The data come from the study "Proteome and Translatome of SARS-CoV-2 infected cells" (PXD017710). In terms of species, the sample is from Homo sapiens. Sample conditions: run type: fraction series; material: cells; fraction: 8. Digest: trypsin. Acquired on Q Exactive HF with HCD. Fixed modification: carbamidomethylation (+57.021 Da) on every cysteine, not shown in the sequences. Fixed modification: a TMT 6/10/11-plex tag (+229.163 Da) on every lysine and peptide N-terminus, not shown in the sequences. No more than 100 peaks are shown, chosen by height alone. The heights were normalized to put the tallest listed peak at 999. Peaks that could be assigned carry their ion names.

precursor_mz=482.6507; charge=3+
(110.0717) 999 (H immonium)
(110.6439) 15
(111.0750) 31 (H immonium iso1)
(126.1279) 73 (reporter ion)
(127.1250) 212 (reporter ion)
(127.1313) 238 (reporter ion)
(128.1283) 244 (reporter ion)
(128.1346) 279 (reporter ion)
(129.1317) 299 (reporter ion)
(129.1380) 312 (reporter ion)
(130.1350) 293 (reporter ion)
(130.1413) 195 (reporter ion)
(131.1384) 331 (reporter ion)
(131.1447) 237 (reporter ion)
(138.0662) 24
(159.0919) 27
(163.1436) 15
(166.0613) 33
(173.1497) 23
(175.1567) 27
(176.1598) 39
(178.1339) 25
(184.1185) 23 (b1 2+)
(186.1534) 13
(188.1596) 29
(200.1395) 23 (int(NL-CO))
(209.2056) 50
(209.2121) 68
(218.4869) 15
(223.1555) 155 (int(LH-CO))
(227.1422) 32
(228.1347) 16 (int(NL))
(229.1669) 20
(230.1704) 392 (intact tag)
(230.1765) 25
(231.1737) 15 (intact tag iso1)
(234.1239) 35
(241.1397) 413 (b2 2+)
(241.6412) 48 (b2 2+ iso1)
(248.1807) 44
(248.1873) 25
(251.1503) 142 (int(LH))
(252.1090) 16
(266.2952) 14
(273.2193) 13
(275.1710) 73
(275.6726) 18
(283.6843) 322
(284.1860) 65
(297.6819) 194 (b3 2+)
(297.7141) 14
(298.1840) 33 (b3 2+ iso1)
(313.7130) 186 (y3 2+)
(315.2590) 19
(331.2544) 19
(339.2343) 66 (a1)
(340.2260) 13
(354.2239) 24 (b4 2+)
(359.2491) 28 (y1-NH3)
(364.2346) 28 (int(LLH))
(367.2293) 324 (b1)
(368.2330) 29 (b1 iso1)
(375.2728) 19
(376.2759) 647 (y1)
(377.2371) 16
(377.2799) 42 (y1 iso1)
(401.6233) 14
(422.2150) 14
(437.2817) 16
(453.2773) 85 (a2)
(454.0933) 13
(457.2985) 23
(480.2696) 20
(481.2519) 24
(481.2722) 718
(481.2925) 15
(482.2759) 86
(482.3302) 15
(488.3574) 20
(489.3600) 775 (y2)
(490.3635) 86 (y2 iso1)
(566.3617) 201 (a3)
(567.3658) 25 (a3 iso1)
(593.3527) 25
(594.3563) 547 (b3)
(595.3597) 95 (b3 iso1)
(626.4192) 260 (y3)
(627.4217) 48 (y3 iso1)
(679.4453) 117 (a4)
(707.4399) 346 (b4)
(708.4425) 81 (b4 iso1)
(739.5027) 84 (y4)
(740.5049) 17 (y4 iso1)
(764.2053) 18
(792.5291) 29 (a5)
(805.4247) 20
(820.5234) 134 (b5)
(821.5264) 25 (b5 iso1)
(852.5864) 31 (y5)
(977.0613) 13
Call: HNLLLHLK - near certain
Elemental formula: C62[13C]8H118N16[15N]2O14; Calculated monoisotopic mass: 1444.9284 Da; Mass error: +1.3 ppm; Bonds covered: 7 of 7; Species: Homo sapiens; Neutral mass: 1444.930 Da; Order not shown by the fragments: none